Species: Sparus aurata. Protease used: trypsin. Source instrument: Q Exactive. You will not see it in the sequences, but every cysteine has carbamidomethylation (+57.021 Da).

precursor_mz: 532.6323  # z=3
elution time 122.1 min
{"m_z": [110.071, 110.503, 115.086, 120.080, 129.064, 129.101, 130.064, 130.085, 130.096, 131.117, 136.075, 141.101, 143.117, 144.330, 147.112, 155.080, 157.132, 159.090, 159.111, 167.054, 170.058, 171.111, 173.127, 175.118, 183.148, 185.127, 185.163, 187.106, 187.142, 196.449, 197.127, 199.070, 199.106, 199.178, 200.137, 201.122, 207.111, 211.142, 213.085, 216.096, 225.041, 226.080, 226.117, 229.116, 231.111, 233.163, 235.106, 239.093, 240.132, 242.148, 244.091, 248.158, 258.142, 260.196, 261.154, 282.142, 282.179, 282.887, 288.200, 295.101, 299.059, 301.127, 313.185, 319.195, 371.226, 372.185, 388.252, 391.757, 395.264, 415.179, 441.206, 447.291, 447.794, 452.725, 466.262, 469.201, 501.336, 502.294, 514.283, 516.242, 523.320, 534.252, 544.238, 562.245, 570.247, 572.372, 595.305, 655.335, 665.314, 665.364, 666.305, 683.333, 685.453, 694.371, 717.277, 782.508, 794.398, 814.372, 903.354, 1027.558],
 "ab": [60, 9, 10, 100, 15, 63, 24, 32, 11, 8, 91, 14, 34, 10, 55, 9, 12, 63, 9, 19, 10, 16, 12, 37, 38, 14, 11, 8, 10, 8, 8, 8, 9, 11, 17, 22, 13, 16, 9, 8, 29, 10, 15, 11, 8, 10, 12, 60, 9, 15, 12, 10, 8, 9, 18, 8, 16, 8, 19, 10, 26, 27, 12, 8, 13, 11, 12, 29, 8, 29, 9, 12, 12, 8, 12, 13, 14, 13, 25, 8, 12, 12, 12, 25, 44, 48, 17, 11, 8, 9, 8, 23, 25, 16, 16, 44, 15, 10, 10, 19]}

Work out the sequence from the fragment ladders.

The precursor at m/z 532.6323 with charge 3+ has a neutral mass of 1594.875 Da.

y ladder, read from the C-terminal end, beginning with water plus a proton (19.018):
y1 147.112: +128.094 = K
y2 260.196: +113.084 = L/I
y3 388.252: +128.056 = Q
y4 501.336: +113.084 = L/I
y5 572.372: +71.036 = A
y6 685.453: +113.081 = L/I
y7 782.508: +97.055 = P
From the end of the y ladder to the whole peptide (MH+): 813.37 = an open gap

Reading from the N-terminal end, the b series starts at a proton (1.007):
b2 199.106: +198.099 = possibly P + T (order not shown)
b4 441.206: +242.100 = possibly N + Q (order not shown)
b5 570.247: +129.041 = E
b6 683.333: +113.086 = L/I
b7 814.372: +131.039 = M

That gives {198.099}{242.100}ELMPLALQLK; these steps do not settle the rest. I and L are not distinguished.

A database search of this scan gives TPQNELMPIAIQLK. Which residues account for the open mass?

The gap of 198.099 is TP, calculated 198.100.
The gap of 242.100 is QN, calculated 242.102.
Its calculated mass is 1594.875 Da, and the precursor gives 1594.875.

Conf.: highly likely, 95%
Annotation:
129.101 → y1-H2O
130.085 → y1-NH3
147.112 → y1
171.111 → a2
199.106 → b2
260.196 → y2
282.179 → PIA internal
313.185 → AIQ internal
371.226 → y3-NH3
388.252 → y3
391.757 → y7++
395.264 → PIAI internal
441.206 → b4
469.201 → PQNE internal
501.336 → y4
523.320 → PIAIQ internal
570.247 → b5
572.372 → y5
655.335 → a6
665.314 → b6-H2O
666.305 → b6-NH3
683.333 → b6
685.453 → y6
782.508 → y7
814.372 → b7